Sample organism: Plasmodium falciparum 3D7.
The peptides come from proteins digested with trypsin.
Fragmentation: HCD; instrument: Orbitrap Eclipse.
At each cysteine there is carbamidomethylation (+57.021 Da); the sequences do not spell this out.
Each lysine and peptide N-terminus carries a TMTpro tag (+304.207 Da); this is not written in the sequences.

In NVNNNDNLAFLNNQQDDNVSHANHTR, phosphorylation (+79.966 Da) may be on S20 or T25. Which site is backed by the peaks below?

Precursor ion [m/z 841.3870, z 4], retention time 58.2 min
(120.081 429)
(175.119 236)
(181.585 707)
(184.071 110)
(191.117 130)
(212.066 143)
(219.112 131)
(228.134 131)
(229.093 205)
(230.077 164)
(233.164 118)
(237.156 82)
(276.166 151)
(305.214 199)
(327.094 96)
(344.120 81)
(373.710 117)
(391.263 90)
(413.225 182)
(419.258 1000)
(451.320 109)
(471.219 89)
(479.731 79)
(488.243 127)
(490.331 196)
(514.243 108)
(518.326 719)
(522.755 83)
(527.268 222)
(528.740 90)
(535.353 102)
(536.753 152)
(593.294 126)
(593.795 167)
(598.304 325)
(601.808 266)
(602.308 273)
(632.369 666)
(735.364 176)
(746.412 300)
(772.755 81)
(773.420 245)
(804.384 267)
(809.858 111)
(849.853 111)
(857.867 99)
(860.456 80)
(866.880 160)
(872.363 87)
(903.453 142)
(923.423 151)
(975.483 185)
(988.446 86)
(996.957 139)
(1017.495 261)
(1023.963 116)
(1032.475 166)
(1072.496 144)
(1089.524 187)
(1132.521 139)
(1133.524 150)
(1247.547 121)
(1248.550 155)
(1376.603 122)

S20 fits y3 at 413.225, y4 at 527.268 and y5 at 598.304; the alternative, T25, fails to. Result: site S20, NVNNNDNLAFLNNQQDDNVS[Phospho]HANHTR.

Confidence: 99%
Fragment ions:
- y1, 175.119
- y2, 276.166
- y3, 413.225
- y4, 527.268
- y5, 598.304
- y6, 735.364
- b1, 419.258
- b2, 518.326
- b3, 632.369
- b4, 746.412
- b5, 860.456
- b6, 975.483
- b7, 1089.524
- y7-H3PO4, 804.384
- y8-H3PO4, 903.453
- y9-H3PO4, 1017.495
- y10-H3PO4, 1132.521
- y11-H3PO4, 1247.547
- b7-NH3, 1072.496
- a1, 391.263
- a2, 490.331
- int(AF-CO), 191.117
- int(AF), 219.112
- int(NL), 228.134
- int(NN), 229.093
- int(ND), 230.077
- int(NND), 344.120
- imm F, 120.081
- cleaved tag, 305.214
- y10-H3PO4 isotope, 1133.524
- y11-H3PO4 isotope, 1248.550